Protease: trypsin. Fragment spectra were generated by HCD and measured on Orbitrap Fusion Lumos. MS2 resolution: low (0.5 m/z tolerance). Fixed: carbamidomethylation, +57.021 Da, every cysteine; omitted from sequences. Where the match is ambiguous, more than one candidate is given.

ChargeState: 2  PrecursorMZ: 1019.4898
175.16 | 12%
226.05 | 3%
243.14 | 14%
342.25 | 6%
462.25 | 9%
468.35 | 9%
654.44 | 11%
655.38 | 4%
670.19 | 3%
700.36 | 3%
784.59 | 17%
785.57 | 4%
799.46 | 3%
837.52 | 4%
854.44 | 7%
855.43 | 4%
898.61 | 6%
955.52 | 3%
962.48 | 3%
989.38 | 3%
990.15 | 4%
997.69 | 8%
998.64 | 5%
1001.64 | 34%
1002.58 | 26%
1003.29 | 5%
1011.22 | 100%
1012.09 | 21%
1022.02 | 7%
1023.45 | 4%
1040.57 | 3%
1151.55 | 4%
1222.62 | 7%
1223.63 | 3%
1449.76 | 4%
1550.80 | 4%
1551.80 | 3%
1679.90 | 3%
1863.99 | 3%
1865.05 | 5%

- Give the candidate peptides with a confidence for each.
  NQVETGAVAQGEAEGEHRR, probability 0.99

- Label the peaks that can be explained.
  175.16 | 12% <y1>
226.05 | 3% <b2-NH3>
243.14 | 14% <b2>
342.25 | 6% <b3>
462.25 | 9% <?>
468.35 | 9% <y3>
654.44 | 11% <y5>
655.38 | 4% <y5 13C>
670.19 | 3% <?>
700.36 | 3% <b7>
784.59 | 17% <y15^2>
785.57 | 4% <?>
799.46 | 3% <b8>
837.52 | 4% <y7-NH3>
854.44 | 7% <y7>
855.43 | 4% <y7 13C>
898.61 | 6% <y17^2>
955.52 | 3% <?>
962.48 | 3% <y18^2>
989.38 | 3% <?>
990.15 | 4% <?>
997.69 | 8% <?>
998.64 | 5% <?>
1001.64 | 34% <?>
1002.58 | 26% <?>
1003.29 | 5% <?>
1011.22 | 100% <?>
1012.09 | 21% <?>
1022.02 | 7% <?>
1023.45 | 4% <y9-NH3>
1040.57 | 3% <y9>
1151.55 | 4% <y10-NH3>
1222.62 | 7% <y11-NH3>
1223.63 | 3% <y11-NH3 13C>
1449.76 | 4% <y14-NH3>
1550.80 | 4% <y15-NH3>
1551.80 | 3% <y15-NH3 13C>
1679.90 | 3% <?>
1863.99 | 3% <b18>
1865.05 | 5% <?>